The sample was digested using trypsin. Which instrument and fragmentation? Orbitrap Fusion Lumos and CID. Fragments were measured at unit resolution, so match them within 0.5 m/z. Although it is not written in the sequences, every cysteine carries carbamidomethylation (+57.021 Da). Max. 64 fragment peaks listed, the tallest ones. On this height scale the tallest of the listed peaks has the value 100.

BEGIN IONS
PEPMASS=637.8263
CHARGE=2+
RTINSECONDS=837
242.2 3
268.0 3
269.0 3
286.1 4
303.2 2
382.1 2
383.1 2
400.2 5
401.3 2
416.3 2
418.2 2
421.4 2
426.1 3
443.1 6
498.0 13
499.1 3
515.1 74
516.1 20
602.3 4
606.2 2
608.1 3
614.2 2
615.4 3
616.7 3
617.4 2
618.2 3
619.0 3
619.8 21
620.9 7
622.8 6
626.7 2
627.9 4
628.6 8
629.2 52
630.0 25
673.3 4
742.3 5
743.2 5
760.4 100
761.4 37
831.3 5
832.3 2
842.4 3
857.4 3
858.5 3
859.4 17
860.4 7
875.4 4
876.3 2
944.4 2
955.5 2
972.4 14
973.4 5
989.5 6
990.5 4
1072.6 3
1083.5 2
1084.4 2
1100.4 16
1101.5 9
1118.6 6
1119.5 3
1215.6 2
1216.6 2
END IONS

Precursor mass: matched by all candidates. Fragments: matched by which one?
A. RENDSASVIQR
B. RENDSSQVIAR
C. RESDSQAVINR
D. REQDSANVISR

The answer is A, RENDSASVIQR. b and y ions matched to peaks: 14 for A, 10 for B, 4 for C and 6 for D.

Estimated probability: 0.99
Peak assignments:
268.0: b2-H2O
269.0: b2-NH3
303.2: y2
382.1: b3-H2O
400.2: b3
416.3: y3
498.0: b4-NH3
499.1: b4-NH3 iso1
515.1: b4 or y4
743.2: b7-NH3
760.4: y7
761.4: y7 iso1
831.3: a8
842.4: b8-NH3
857.4: y8-H2O
859.4: b8
860.4: b8 iso1
875.4: y8
876.3: y8 iso1
944.4: a9
955.5: b9-NH3
972.4: b9
973.4: b9 iso1
989.5: y9
990.5: y9 iso1
1083.5: b10-NH3
1084.4: b10-NH3 iso1
1100.4: b10
1101.5: b10 iso1
1118.6: y10
1119.5: y10 iso1